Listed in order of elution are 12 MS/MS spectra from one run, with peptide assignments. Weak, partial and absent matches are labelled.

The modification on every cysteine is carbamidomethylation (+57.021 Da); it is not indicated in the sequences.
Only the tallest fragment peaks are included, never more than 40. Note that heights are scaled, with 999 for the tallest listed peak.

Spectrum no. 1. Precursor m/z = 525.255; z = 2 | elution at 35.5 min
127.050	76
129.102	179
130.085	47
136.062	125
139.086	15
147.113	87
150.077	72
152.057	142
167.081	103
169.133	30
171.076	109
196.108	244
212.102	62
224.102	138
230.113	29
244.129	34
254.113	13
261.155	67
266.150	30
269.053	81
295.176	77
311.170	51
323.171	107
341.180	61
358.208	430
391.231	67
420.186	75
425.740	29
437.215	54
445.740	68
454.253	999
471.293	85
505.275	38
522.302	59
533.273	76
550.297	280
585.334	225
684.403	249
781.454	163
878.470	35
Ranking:
- TS(+79.97)PVNLPNK - strong, 95%
Chemical formula: C42H73N12O17P
Precursor neutral mass: 1048.495 Da
Fragment matches:
127.050	76	?
129.102	179	y1-H2O
130.085	47	y1-NH3
136.062	125	?
139.086	15	?
147.113	87	y1
150.077	72	?
152.057	142	?
167.081	103	?
169.133	30	?
171.076	109	b2-H3PO4
196.108	244	?
212.102	62	?
224.102	138	?
230.113	29	?
244.129	34	y2-NH3
254.113	13	?
261.155	67	y2
266.150	30	?
269.053	81	b2
295.176	77	?
311.170	51	int(PVN)
323.171	107	?
341.180	61	y3-NH3
358.208	430	y3
391.231	67	y7^2+
420.186	75	?
425.740	29	y8-H3PO4^2+
437.215	54	?
445.740	68	?
454.253	999	?
471.293	85	y4
505.275	38	?
522.302	59	?
533.273	76	?
550.297	280	?
585.334	225	y5
684.403	249	y6
781.454	163	y7
878.470	35	?

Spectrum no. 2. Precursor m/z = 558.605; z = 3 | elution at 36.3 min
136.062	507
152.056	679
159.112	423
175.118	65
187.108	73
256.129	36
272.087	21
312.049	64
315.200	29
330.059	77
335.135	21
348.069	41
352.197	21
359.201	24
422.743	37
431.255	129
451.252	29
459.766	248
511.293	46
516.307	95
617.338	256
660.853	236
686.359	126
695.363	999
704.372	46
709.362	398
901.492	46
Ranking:
- SVS(+79.97)SDSLGPPRPAPAR - strong, 95%
Chemical formula: C67H113N22O26P
Precursor neutral mass: 1672.793 Da
Fragment matches:
136.062	507	?
152.056	679	?
159.112	423	a2
175.118	65	y1
187.108	73	b2
256.129	36	b3-H3PO4
272.087	21	?
312.049	64	?
315.200	29	?
330.059	77	?
335.135	21	?
348.069	41	?
352.197	21	?
359.201	24	?
422.743	37	y8-NH3^2+
431.255	129	y8^2+
451.252	29	y9-NH3^2+
459.766	248	y9^2+
511.293	46	y5
516.307	95	y10^2+
617.338	256	y12^2+
660.853	236	y13^2+
686.359	126	?
695.363	999	y14-H3PO4^2+
704.372	46	?
709.362	398	?
901.492	46	y9-NH3

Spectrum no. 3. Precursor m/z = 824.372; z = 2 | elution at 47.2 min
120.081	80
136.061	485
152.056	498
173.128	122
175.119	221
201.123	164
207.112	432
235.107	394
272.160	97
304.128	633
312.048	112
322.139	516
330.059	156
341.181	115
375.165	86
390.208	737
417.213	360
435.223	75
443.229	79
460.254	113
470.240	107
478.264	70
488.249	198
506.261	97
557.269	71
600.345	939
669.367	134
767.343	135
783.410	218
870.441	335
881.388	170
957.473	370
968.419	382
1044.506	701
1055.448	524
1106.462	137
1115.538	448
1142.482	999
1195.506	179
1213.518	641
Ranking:
- SFSLASSSNS(+79.97)PISQR - very strong, 99%
Chemical formula: C65H107N20O28P
Precursor neutral mass: 1646.729 Da
Fragment matches:
120.081	80	F immonium
136.061	485	?
152.056	498	?
173.128	122	int(SL-CO)
175.119	221	y1
201.123	164	int(SL)
207.112	432	a2
235.107	394	b2
272.160	97	int(SLA)
304.128	633	b3-H2O
312.048	112	?
322.139	516	b3
330.059	156	?
341.181	115	?
375.165	86	?
390.208	737	y3
417.213	360	b4-H2O
435.223	75	b4
443.229	79	?
460.254	113	?
470.240	107	?
478.264	70	a5
488.249	198	b5-H2O
506.261	97	b5
557.269	71	?
600.345	939	y5
669.367	134	y6-H3PO4
767.343	135	?
783.410	218	y7-H3PO4
870.441	335	y8-H3PO4
881.388	170	?
957.473	370	y9-H3PO4
968.419	382	y8
1044.506	701	y10-H3PO4
1055.448	524	y9
1106.462	137	?
1115.538	448	y11-H3PO4
1142.482	999	y10
1195.506	179	y11-H2O
1213.518	641	y11

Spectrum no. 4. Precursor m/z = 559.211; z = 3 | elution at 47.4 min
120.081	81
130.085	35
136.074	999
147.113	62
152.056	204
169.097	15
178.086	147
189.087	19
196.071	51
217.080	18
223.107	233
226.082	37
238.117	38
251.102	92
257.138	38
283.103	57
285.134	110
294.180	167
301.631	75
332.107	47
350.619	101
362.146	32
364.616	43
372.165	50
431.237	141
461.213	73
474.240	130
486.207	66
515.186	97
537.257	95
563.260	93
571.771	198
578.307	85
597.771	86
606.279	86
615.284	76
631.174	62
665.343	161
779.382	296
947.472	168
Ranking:
- YSS(+79.97)SGS(+79.97)PANSFHFK - weak, 45%
- YSSS(+79.97)GS(+79.97)PANSFHFK - weak, 40%
- YS(+79.97)SSGS(+79.97)PANSFHFK - very weak, 5%
The doubt is over which residue is modified.
Precursor neutral mass: 1674.611 Da
Fragment matches (first sequence):
120.081	81	F immonium
130.085	35	y1-NH3
136.074	999	Y immonium
147.113	62	y1
152.056	204	?
169.097	15	int(PA)
178.086	147	?
189.087	19	?
196.071	51	?
217.080	18	?
223.107	233	a2
226.082	37	?
238.117	38	?
251.102	92	b2
257.138	38	int(FH-CO)
283.103	57	?
285.134	110	int(FH)
294.180	167	y2
301.631	75	?
332.107	47	?
350.619	101	?
362.146	32	?
364.616	43	?
372.165	50	int(SFH)
431.237	141	y3
461.213	73	?
474.240	130	y8^2+
486.207	66	int(NSFH)
515.186	97	?
537.257	95	y10-H3PO4^2+
563.260	93	?
571.771	198	?
578.307	85	y4
597.771	86	?
606.279	86	?
615.284	76	?
631.174	62	b6-H3PO4
665.343	161	y5
779.382	296	y6
947.472	168	y8

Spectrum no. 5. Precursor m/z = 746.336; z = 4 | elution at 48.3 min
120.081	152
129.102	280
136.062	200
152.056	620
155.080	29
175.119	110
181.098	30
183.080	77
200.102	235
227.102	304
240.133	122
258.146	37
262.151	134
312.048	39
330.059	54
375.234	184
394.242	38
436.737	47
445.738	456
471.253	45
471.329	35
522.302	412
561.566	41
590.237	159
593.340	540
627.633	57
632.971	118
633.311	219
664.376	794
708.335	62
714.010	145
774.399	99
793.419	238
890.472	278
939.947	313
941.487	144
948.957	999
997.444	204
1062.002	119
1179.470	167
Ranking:
- KEKPELSEPSHLNGPS(+79.97)S(+79.97)DPEAAFLSR - very weak, 30%
- KEKPELSEPS(+79.97)HLNGPS(+79.97)SDPEAAFLSR - very weak, 30%
- KEKPELSEPS(+79.97)HLNGPSS(+79.97)DPEAAFLSR - very weak, 25%
The doubt is over which residue is modified.
Precursor neutral mass: 2981.315 Da
Fragment matches (first sequence):
120.081	152	F immonium
129.102	280	?
136.062	200	?
152.056	620	?
155.080	29	int(GP)
175.119	110	y1
181.098	30	?
183.080	77	?
200.102	235	?
227.102	304	int(PE)
240.133	122	b2-H2O
258.146	37	b2
262.151	134	y2
312.048	39	?
330.059	54	?
375.234	184	y3
394.242	38	?
436.737	47	y8-H2O^2+
445.738	456	y8^2+
471.253	45	b8^2+
471.329	35	?
522.302	412	y4
561.566	41	?
590.237	159	?
593.340	540	y5
627.633	57	?
632.971	118	?
633.311	219	?
664.376	794	y6
708.335	62	?
714.010	145	?
774.399	99	?
793.419	238	y7
890.472	278	y8
939.947	313	?
941.487	144	b8
948.957	999	?
997.444	204	?
1062.002	119	?
1179.470	167	?

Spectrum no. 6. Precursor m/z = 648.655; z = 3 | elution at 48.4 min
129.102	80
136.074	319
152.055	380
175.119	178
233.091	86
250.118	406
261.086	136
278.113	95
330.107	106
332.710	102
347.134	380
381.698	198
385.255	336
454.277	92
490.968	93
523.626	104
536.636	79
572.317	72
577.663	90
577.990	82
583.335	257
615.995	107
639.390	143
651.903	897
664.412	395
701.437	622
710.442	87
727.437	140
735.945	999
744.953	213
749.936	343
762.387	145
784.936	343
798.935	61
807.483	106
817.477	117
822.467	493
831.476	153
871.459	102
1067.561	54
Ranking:
- NYS(+79.97)VGSRPLKPLS(+79.97)PLR - strong, 90%
Chemical formula: C80H136N24O28P2
Precursor neutral mass: 1942.943 Da
Fragment matches:
129.102	80	?
136.074	319	Y immonium
152.055	380	?
175.119	178	y1
233.091	86	?
250.118	406	a2
261.086	136	b2-NH3
278.113	95	b2
330.107	106	?
332.710	102	y6-H3PO4^2+
347.134	380	b3-H3PO4
381.698	198	y6^2+
385.255	336	y3
454.277	92	y4-H3PO4
490.968	93	?
523.626	104	?
536.636	79	?
572.317	72	?
577.663	90	?
577.990	82	?
583.335	257	?
615.995	107	p-H3PO4^3+
639.390	143	?
651.903	897	y12-H3PO4^2+
664.412	395	y6-H3PO4
701.437	622	y13-H3PO4^2+
710.442	87	?
727.437	140	?
735.945	999	?
744.953	213	?
749.936	343	?
762.387	145	y6
784.936	343	y14-H3PO4^2+
798.935	61	?
807.483	106	?
817.477	117	?
822.467	493	?
831.476	153	?
871.459	102	?
1067.561	54	?

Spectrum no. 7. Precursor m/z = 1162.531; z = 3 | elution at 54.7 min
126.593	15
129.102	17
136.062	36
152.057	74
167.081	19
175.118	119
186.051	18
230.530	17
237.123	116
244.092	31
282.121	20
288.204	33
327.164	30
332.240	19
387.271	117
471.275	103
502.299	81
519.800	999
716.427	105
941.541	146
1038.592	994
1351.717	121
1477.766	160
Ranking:
- TYEQIKVDENENCSSLGS(+79.97)PSEPPQTLDLVR - moderate, 80%
Precursor neutral mass: 3484.571 Da
Fragment matches:
126.593	15	?
129.102	17	?
136.062	36	?
152.057	74	?
167.081	19	?
175.118	119	y1
186.051	18	?
230.530	17	?
237.123	116	a2
244.092	31	int(EN)
282.121	20	?
288.204	33	?
327.164	30	int(PQT)
332.240	19	?
387.271	117	y3
471.275	103	y8^2+
502.299	81	y4
519.800	999	y9^2+
716.427	105	y6
941.541	146	y8
1038.592	994	y9
1351.717	121	y12
1477.766	160	y14-H3PO4

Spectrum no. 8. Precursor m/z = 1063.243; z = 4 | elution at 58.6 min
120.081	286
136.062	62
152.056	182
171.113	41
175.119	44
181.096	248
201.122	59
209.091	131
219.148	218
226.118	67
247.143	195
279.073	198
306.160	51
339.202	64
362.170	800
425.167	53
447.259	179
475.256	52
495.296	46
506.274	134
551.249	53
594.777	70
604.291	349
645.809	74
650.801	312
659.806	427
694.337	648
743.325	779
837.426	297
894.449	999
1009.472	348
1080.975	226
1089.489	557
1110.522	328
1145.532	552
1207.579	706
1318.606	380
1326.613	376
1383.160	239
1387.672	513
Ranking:
- FVDIPQLGVSDKENNSAHNEQNSQIPT(+79.97)PTDGPSFTVMR - strong, 90%
Chemical formula: C178H278N51O66PS
Precursor neutral mass: 4248.943 Da
Fragment matches:
120.081	286	F immonium
136.062	62	?
152.056	182	?
171.113	41	int(LG)
175.119	44	y1
181.096	248	?
201.122	59	int(TV)
209.091	131	?
219.148	218	a2
226.118	67	int(PQ)
247.143	195	b2
279.073	198	int(PT(+79.97))
306.160	51	y2
339.202	64	int(IPQ)
362.170	800	b3
425.167	53	?
447.259	179	a4
475.256	52	b4
495.296	46	?
506.274	134	y4
551.249	53	?
594.777	70	?
604.291	349	y11^2+
645.809	74	y12-H3PO4^2+
650.801	312	?
659.806	427	?
694.337	648	y13-H3PO4^2+
743.325	779	y13^2+
837.426	297	y7
894.449	999	y8
1009.472	348	y9
1080.975	226	?
1089.489	557	?
1110.522	328	y10
1145.532	552	?
1207.579	706	y11
1318.606	380	?
1326.613	376	b24^2+
1383.160	239	b25^2+
1387.672	513	y13-H3PO4

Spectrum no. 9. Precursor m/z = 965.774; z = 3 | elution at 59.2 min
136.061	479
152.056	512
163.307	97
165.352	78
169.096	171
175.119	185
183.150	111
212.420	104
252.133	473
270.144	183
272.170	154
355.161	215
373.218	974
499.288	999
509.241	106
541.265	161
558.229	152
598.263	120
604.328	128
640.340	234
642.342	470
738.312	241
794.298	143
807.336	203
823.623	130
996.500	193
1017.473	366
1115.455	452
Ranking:
- LPSSSGLPAADVSPATAEEPLS(+79.97)PST(+79.97)PTR - moderate, 65%
- LPSSSGLPAADVSPATAEEPLS(+79.97)PS(+79.97)TPTR - very weak, 25%
The doubt is over which residue is modified.
Precursor neutral mass: 2894.300 Da
Fragment matches (first sequence):
136.061	479	?
152.056	512	?
163.307	97	?
165.352	78	?
169.096	171	int(PA)
175.119	185	y1
183.150	111	a2
212.420	104	?
252.133	473	int(PAT-H2O)
270.144	183	int(PAT)
272.170	154	?
355.161	215	int(PAAD)
373.218	974	y3
499.288	999	?
509.241	106	y9-H3PO4^2+
541.265	161	?
558.229	152	y9^2+
598.263	120	?
604.328	128	?
640.340	234	y6-H3PO4
642.342	470	b7
738.312	241	y6
794.298	143	?
807.336	203	y7-H3PO4
823.623	130	?
996.500	193	b11
1017.473	366	y9-H3PO4
1115.455	452	y9

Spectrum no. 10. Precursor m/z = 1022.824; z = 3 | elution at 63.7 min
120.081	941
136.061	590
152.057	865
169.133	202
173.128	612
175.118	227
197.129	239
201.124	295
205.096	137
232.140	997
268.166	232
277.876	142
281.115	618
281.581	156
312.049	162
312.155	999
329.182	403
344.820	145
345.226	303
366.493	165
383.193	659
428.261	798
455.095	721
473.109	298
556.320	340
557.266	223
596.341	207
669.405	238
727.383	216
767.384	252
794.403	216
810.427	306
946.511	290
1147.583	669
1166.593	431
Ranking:
- TVQPVAMGPDGLPVDASSVSNNYIQT(+79.97)LGR - strong, 90%
Chemical formula: C128H209N36O47PS
Precursor neutral mass: 3065.450 Da
Fragment matches:
120.081	941	?
136.061	590	?
152.057	865	?
169.133	202	int(PV-CO)
173.128	612	a2
175.118	227	y1
197.129	239	int(PV)
201.124	295	b2
205.096	137	?
232.140	997	y2
268.166	232	int(PVA)
277.876	142	?
281.115	618	?
281.581	156	?
312.049	162	?
312.155	999	b3-NH3
329.182	403	b3
344.820	145	?
345.226	303	y3
366.493	165	?
383.193	659	int(PDGL)
428.261	798	y4-H3PO4
455.095	721	?
473.109	298	?
556.320	340	y5-H3PO4
557.266	223	?
596.341	207	b6
669.405	238	y6-H3PO4
727.383	216	b7
767.384	252	y6
794.403	216	?
810.427	306	?
946.511	290	y8-H3PO4
1147.583	669	y10-H3PO4
1166.593	431	b12

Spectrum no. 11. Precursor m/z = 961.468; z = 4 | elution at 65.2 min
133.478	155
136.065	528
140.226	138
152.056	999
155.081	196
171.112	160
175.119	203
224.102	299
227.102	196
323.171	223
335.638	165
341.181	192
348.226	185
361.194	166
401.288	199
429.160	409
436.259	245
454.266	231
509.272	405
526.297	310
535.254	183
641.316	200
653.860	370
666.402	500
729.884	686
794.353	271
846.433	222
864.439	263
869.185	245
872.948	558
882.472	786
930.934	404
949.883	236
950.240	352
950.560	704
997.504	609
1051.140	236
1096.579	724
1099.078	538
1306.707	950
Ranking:
- GIQNIDPESDPYVT(+79.97)PGSVLGGTATSPIVDTDHQLLR - very weak, 25%
- GIQNIDPESDPYVTPGSVLGGT(+79.97)ATSPIVDTDHQLLR - very weak, 15%
- GIQNIDPESDPYVTPGSVLGGTATS(+79.97)PIVDTDHQLLR - very weak, 15%
- GIQNIDPESDPYVTPGS(+79.97)VLGGTATSPIVDTDHQLLR - very weak, 10%
The doubt is over which residue is modified.
Precursor neutral mass: 3841.843 Da
Fragment matches (first sequence):
133.478	155	?
136.065	528	?
140.226	138	?
152.056	999	?
155.081	196	?
171.112	160	b2
175.119	203	y1
224.102	299	?
227.102	196	?
323.171	223	?
335.638	165	?
341.181	192	int(PGSV)
348.226	185	?
361.194	166	?
401.288	199	y3
429.160	409	int(DPES)
436.259	245	?
454.266	231	int(PGSVL)
509.272	405	b5-NH3
526.297	310	b5
535.254	183	?
641.316	200	b6
653.860	370	y11^2+
666.402	500	y5
729.884	686	?
794.353	271	?
846.433	222	?
864.439	263	?
869.185	245	?
872.948	558	?
882.472	786	y7
930.934	404	?
949.883	236	?
950.240	352	?
950.560	704	?
997.504	609	y8
1051.140	236	?
1096.579	724	y9
1099.078	538	?
1306.707	950	y11

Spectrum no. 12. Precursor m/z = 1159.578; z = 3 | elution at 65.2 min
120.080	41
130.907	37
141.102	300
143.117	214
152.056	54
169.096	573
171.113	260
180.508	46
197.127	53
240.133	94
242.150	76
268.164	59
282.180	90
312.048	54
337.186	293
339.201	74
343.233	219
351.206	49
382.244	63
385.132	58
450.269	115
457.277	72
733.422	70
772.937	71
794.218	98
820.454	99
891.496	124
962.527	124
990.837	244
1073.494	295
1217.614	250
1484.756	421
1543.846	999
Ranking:
- GIAPAPALSVS(+79.97)PQNNHSPDPGLSNLAASYLNPVK - weak, 40%
- GIAPAPALSVSPQNNHS(+79.97)PDPGLSNLAASYLNPVK - very weak, 35%
- GIAPAPALS(+79.97)VSPQNNHSPDPGLSNLAASYLNPVK - very weak, 10%
The doubt is over which residue is modified.
Precursor neutral mass: 3475.712 Da
Fragment matches (first sequence):
120.080	41	?
130.907	37	?
141.102	300	int(AP-CO)
143.117	214	a2
152.056	54	?
169.096	573	int(AP)
171.113	260	b2
180.508	46	?
197.127	53	int(PV)
240.133	94	int(APA)
242.150	76	b3
268.164	59	int(PGL)
282.180	90	int(IAP)
312.048	54	?
337.186	293	int(APAP)
339.201	74	b4
343.233	219	y3
351.206	49	?
382.244	63	?
385.132	58	?
450.269	115	int(PAPAL)
457.277	72	y4
733.422	70	y6
772.937	71	?
794.218	98	?
820.454	99	y7
891.496	124	y8
962.527	124	y9
990.837	244	?
1073.494	295	?
1217.614	250	?
1484.756	421	?
1543.846	999	y15

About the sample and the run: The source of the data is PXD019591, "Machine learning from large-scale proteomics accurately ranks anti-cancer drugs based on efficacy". The biological material was derived from Homo sapiens. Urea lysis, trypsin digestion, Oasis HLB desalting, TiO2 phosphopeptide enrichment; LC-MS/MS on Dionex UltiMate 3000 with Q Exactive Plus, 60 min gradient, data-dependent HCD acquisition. Conditions of this sample: material: cancer cell line. Digest: trypsin. Tandem mass spectra were obtained on Q Exactive Plus.